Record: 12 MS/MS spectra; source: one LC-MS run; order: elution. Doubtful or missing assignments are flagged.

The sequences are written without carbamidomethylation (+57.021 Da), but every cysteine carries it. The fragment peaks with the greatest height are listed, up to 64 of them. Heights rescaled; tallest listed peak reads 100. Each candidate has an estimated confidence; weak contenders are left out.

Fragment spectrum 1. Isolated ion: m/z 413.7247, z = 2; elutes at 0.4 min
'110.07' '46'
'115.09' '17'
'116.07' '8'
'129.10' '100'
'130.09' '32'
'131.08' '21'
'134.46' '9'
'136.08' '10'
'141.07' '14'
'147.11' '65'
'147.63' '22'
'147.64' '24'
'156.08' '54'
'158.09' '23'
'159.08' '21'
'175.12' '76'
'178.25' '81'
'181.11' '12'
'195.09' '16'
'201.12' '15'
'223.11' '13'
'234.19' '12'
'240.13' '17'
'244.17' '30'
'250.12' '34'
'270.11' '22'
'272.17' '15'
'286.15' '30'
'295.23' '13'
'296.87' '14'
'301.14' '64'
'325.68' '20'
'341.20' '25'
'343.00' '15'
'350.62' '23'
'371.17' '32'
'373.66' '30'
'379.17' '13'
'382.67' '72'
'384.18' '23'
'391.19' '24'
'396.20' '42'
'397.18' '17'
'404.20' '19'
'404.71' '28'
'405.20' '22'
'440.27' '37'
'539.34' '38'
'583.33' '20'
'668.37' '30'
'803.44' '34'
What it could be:
- GTEVVGHK (confidence 99%)
Identified fragments:
147.11,y1
341.20,y3
440.27,y4
539.34,y5
668.37,y6
159.08,b2
129.10,y1-H2O
130.09,y1-NH3
325.68,y6-H2O(2+)
141.07,b2-H2O
270.11,b3-H2O
131.08,a2
110.07,Imm-H

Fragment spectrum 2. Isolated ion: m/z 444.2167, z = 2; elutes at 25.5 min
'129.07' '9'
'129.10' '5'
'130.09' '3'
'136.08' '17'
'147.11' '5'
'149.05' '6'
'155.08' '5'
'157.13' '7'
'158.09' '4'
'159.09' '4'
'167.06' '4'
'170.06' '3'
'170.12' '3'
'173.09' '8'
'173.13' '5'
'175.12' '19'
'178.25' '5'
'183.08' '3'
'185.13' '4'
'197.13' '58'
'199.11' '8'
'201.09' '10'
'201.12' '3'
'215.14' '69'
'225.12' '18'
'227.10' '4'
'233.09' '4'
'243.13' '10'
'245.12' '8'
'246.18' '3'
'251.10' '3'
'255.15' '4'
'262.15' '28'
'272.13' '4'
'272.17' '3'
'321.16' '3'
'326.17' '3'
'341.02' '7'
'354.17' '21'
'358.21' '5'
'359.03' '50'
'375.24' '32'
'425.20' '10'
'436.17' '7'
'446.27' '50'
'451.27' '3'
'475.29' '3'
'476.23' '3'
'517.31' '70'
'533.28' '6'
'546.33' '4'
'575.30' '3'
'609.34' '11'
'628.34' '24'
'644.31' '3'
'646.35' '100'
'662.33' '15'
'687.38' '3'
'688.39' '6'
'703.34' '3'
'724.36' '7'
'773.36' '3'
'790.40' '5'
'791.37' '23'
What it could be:
- YDSAIYR (confidence 90%)
Identified fragments:
175.12,y1
451.27,y3
609.34,y5
724.36,y6
158.09,y1-NH3
321.16,y2-NH3
354.17,y6-NH3(2+)
251.10,a2
136.08,Imm-Y

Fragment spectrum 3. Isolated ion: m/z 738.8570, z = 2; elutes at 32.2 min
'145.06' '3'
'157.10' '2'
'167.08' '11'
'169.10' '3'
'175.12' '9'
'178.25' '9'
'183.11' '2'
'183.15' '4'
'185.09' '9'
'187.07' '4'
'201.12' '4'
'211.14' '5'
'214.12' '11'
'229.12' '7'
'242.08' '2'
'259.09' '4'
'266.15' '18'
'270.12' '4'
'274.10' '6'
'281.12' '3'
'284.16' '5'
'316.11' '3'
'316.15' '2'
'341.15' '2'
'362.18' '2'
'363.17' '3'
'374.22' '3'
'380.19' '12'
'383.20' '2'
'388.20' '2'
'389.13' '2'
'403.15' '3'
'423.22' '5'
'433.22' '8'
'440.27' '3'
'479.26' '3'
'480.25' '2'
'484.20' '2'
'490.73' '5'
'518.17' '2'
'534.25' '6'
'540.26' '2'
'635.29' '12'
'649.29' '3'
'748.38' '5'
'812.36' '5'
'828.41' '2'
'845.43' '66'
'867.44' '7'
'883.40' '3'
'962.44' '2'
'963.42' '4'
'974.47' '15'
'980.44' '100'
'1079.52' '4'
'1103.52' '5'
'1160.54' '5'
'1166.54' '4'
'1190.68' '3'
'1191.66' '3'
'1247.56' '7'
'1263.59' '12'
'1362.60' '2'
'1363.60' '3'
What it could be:
- VNPSVPAYTDSNGR (confidence 99%)
Identified fragments:
175.12,y1
433.22,y4
649.29,y6
812.36,y7
883.40,y8
980.44,y9
490.73,y9(2+)
1079.52,y10
540.26,y10(2+)
1166.54,y11
1263.59,y12
214.12,b2
828.41,b8
962.44,y9-H2O
963.42,y9-NH3
380.19,b4-H2O
479.26,b5-H2O
480.25,b5-NH3
157.10,internal PS-CO
167.08,internal PS-H2O
169.10,internal PA
185.09,internal PS
266.15,internal PSV-H2O
284.16,internal PSV
Probable second peptide in the scan: LDSGEEPLTCAQR (2+, m/z 738.35): b2 229.12, b3 316.15, y3 374.22, y4 534.25, y5 635.29, y6 748.38, y7 845.43, y8 974.47, y9 1103.52, y10 1160.54, y12 1362.60

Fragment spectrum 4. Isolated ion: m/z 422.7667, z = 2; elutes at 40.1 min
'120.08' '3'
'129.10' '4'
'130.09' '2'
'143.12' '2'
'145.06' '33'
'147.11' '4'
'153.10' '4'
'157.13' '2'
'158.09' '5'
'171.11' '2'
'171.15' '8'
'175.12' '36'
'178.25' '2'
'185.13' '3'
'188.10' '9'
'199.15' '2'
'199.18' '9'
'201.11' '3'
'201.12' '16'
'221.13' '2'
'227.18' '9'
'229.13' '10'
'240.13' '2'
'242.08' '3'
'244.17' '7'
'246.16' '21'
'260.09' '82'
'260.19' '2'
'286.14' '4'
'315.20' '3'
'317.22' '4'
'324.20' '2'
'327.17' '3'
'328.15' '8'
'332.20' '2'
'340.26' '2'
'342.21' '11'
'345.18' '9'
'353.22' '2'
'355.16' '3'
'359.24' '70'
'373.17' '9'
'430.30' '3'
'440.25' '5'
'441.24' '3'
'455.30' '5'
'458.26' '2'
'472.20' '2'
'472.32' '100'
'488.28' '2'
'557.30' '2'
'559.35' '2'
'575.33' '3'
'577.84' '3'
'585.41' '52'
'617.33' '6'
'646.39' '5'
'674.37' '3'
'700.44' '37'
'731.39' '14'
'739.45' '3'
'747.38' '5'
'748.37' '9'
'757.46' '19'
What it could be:
- VVAFIAPK (confidence 90%)
Identified fragments:
147.11,y1
244.17,y2
315.20,y3
646.39,y6
199.15,b2
129.10,y1-H2O
130.09,y1-NH3
171.15,a2
120.08,Imm-F
Probable second peptide in the scan: SGDLLLAR (2+, m/z 422.75): b2 145.06, y1 175.12, y2 246.16, b3 260.09, y3 359.24, b4 373.17, y4 472.32, y5 585.41, y6 700.44, y7 757.46

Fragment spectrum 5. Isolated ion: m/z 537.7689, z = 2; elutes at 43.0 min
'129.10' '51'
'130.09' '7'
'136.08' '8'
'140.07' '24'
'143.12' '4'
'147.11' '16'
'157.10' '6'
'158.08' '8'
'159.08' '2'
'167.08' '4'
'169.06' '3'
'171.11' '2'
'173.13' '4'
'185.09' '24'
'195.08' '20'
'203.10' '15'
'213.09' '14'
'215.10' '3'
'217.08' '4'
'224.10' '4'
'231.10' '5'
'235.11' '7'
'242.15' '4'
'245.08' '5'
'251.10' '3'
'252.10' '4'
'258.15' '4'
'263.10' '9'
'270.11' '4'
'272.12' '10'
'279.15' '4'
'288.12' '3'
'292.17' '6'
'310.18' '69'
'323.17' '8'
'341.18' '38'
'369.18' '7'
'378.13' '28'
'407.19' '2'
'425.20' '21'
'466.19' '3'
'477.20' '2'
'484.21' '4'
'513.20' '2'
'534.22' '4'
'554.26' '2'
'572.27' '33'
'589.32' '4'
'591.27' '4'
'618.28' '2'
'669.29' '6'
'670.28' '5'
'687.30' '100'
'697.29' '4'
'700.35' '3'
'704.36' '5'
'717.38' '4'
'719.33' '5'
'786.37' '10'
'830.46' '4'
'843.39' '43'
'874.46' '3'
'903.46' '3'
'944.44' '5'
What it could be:
- DELQAELEK (confidence 90%)
Identified fragments:
147.11,y1
589.32,y5
717.38,y6
830.46,y7
245.08,b2
129.10,y1-H2O
130.09,y1-NH3
258.15,y2-H2O
700.35,y6-NH3
217.08,a2
Probable second peptide in the scan: ETGVDFDYK (2+, m/z 537.24): b2 231.10, b3 288.12, y2 310.18, y3 425.20, y4 572.27, y5 687.30, y6 786.37, y7 843.39, y8 944.44

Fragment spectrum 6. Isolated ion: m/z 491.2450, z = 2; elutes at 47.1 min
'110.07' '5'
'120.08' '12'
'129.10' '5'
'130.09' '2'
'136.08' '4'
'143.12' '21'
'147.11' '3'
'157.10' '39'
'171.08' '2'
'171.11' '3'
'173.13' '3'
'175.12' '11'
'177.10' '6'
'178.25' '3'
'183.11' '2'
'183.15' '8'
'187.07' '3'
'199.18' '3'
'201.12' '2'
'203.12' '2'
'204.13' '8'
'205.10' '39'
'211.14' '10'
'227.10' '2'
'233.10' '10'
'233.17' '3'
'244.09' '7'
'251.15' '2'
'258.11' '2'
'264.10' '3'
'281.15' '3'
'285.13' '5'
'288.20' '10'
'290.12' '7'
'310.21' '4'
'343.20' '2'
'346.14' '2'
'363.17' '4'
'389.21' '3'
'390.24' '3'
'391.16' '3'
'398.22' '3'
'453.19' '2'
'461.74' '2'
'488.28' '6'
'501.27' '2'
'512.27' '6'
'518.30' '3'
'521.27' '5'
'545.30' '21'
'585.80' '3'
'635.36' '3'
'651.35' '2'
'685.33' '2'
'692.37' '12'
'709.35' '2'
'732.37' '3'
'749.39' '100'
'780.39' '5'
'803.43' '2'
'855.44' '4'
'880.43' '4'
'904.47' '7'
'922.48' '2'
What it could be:
- TMGFGAEIR (confidence 99%)
Identified fragments:
175.12,y1
288.20,y2
488.28,y4
545.30,y5
692.37,y6
749.39,y7
880.43,y8
233.10,b2
290.12,b3
732.37,y7-NH3
205.10,a2
258.11,internal GAE
120.08,Imm-F
Probable second peptide in the scan: GIIFHTDAVQSVGK (3+, m/z 491.27): y1 147.11, b2 171.11, y2 204.13, y4 390.24, y5 518.30, y8 803.43, b8 855.44, y9 904.47

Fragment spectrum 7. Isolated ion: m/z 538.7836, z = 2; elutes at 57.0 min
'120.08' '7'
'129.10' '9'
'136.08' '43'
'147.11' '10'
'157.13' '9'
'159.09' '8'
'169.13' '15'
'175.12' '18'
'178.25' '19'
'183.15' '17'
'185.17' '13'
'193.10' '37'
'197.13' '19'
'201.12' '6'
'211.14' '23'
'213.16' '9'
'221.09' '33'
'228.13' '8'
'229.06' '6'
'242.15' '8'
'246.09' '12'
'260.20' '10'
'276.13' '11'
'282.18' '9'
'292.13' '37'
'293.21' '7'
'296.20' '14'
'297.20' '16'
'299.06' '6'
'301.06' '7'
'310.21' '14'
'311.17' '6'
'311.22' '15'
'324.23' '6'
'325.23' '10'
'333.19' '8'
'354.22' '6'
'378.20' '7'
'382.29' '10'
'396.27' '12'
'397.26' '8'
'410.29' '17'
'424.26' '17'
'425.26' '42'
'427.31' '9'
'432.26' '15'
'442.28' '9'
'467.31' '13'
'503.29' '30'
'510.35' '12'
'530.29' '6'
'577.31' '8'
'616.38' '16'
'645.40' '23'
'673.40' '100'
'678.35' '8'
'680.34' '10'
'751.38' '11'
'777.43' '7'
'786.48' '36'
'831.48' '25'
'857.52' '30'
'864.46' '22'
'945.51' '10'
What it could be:
- MNWSQAVIK (confidence 90%)
Identified fragments:
147.11,y1
260.20,y2
645.40,y6
831.48,y7
945.51,y8
246.09,b2
129.10,y1-H2O
229.06,b2-NH3
159.09,Imm-W
Probable second peptide in the scan: GYALGLAVASR (2+, m/z 539.31): y1 175.12, b2 221.09, b3 292.13, y3 333.19, y4 432.26, y5 503.29, y6 616.38, y7 673.40, y8 786.48, y9 857.52

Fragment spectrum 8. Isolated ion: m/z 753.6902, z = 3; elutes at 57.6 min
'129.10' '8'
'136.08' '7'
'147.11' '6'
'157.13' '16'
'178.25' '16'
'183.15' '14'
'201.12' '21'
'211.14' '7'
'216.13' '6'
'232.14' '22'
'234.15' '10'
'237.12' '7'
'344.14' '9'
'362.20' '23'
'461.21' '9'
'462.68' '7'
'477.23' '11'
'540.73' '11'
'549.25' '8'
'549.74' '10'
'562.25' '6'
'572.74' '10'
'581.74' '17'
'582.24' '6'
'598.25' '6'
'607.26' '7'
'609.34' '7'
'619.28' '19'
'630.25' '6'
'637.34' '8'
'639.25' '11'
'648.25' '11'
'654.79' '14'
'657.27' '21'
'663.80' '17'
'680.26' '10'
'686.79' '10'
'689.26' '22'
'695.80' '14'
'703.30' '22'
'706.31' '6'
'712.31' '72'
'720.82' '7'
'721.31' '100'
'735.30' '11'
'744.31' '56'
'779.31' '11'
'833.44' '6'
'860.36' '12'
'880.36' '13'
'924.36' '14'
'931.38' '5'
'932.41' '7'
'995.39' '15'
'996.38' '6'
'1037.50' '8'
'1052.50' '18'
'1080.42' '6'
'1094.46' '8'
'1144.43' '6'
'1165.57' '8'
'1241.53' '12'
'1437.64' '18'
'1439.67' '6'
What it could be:
- TALSHVEAGADIVAPSDM[Oxidation]MDGR (confidence 50%)
- TALSHVEAGADIVAPSDMM[Oxidation]DGR (confidence 40%)
Localization is not certain.
Identified fragments (first sequence):
232.14,y2
924.36,y8
462.68,y8(2+)
995.39,y9
1094.46,y10
609.34,b6
1052.50,b11
860.36,y8-CH4SO
Probable second peptide in the scan: AIPLTTSHPVFVDTCGTGGDGR (3+, m/z 753.37): y5 461.21, y7 619.28, y8 779.31, y9 880.36, y12 1241.53, y14 1437.64

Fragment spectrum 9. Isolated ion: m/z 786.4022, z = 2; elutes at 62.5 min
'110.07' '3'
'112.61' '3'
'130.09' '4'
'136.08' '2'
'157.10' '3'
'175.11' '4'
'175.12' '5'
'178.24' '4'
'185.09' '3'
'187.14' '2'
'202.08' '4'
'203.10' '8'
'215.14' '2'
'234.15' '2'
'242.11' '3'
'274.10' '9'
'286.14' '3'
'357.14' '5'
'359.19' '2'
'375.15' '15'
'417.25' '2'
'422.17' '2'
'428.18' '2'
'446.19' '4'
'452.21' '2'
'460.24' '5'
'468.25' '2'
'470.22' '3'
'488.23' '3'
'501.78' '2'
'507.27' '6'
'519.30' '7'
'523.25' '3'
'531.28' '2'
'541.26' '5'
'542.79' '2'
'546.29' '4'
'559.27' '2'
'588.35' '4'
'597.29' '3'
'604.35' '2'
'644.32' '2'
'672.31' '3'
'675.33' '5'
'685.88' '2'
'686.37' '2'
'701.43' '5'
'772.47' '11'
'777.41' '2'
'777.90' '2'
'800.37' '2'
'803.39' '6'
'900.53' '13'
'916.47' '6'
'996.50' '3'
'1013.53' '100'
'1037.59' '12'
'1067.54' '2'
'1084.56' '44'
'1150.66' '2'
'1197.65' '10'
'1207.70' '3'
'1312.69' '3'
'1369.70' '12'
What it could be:
- TTGDIAPLQEEIER (confidence 99%)
Identified fragments:
175.12,y1
417.25,y3
546.29,y4
675.33,y5
803.39,y6
916.47,y7
1013.53,y8
507.27,y8(2+)
1084.56,y9
542.79,y9(2+)
1197.65,y10
1312.69,y11
1369.70,y12
203.10,b2
375.15,b4
488.23,b5
559.27,b6
996.50,y8-NH3
1067.54,y9-NH3
185.09,b2-H2O
242.11,b3-H2O
357.14,b4-H2O
470.22,b5-H2O
541.26,b6-H2O
175.11,a2
460.24,a5
531.28,a6
274.10,internal TGD
286.14,internal GDI
468.25,internal PLQE
597.29,internal PLQEE

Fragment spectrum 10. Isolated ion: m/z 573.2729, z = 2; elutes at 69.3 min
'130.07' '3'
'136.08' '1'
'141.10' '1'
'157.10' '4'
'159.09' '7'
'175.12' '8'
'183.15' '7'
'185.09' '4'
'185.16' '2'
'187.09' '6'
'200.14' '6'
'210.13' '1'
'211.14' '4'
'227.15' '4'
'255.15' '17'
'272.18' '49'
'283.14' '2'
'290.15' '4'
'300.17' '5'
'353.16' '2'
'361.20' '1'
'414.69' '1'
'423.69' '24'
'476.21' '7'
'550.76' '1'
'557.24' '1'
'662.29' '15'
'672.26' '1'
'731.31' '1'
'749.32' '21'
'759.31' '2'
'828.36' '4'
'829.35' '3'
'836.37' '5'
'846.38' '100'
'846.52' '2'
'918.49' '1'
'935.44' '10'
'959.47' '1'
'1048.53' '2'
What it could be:
- WIPSWGEDR (confidence 99%)
Identified fragments:
175.12,y1
290.15,y2
476.21,y4
662.29,y5
749.32,y6
846.38,y7
423.69,y7(2+)
959.47,y8
300.17,b2
731.31,y6-H2O
828.36,y7-H2O
829.35,y7-NH3
414.69,y7-H2O(2+)
272.18,a2
157.10,internal PS-CO
183.15,internal IP-CO
185.09,internal PS
211.14,internal IP
557.24,internal PSWGE
672.26,internal PSWGED
159.09,Imm-W

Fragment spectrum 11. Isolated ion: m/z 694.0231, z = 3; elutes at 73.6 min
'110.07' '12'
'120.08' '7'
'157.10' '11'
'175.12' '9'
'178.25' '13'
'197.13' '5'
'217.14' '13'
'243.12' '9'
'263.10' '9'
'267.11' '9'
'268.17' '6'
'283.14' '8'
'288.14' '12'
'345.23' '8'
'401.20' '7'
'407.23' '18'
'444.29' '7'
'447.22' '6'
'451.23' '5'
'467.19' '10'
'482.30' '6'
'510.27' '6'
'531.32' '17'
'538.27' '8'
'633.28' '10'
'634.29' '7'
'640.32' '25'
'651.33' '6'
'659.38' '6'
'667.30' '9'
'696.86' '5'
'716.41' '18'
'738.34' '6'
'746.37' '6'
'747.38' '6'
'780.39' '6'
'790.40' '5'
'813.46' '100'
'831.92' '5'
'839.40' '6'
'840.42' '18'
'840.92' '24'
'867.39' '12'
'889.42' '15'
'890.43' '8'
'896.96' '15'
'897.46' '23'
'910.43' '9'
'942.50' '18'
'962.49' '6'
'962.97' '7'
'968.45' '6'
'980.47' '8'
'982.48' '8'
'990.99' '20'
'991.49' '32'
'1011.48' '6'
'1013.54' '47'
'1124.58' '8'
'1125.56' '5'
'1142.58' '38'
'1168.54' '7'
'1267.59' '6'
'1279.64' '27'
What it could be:
- VGMLTDALHEAEPGQSVGIR (confidence 99%)
Identified fragments:
175.12,y1
345.23,y3
444.29,y4
531.32,y5
659.38,y6
716.41,y7
813.46,y8
407.23,y8(2+)
942.50,y9
1013.54,y10
1142.58,y11
1279.64,y12
640.32,y12(2+)
696.86,y13(2+)
840.42,y16(2+)
896.96,y17(2+)
962.49,y18(2+)
990.99,y19(2+)
157.10,b2
288.14,b3
1267.59,b12
634.29,b12(2+)
1124.58,y11-H2O
1125.56,y11-NH3
831.92,y16-NH3(2+)
982.48,y19-NH3(2+)
267.11,internal HE
283.14,internal PGQ
401.20,internal LTDA
451.23,internal ALHE
467.19,internal HEAE
110.07,Imm-H
840.92,y16(2+) 13C
897.46,y17(2+) 13C
991.49,y19(2+) 13C

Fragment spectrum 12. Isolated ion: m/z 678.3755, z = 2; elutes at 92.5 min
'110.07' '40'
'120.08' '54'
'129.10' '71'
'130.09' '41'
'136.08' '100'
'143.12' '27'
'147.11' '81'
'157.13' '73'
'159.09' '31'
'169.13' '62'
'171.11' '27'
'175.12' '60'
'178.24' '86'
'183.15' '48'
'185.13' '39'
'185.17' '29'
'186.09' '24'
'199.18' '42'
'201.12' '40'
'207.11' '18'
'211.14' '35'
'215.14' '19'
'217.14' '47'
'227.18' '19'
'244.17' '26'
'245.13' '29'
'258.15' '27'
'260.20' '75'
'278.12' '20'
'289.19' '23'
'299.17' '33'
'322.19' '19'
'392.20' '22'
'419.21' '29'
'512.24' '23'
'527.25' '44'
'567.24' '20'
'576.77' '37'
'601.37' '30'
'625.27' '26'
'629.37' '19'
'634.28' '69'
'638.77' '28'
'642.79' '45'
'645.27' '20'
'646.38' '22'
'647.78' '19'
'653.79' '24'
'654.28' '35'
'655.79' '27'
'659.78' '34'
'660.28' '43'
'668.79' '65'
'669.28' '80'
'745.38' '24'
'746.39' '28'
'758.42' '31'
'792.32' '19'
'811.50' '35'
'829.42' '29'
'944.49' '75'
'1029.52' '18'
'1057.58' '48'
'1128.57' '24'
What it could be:
- VAQIWENLLNR (confidence 90%)
Identified fragments:
175.12,y1
629.37,y5
758.42,y6
944.49,y7
1057.58,y8
171.11,b2
299.17,b3
143.12,a2
159.09,Imm-W

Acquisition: The material is from Moorella thermoacetica ATCC 39073. The protease here was trypsin. Acquisition: HCD on Orbitrap Fusion Lumos.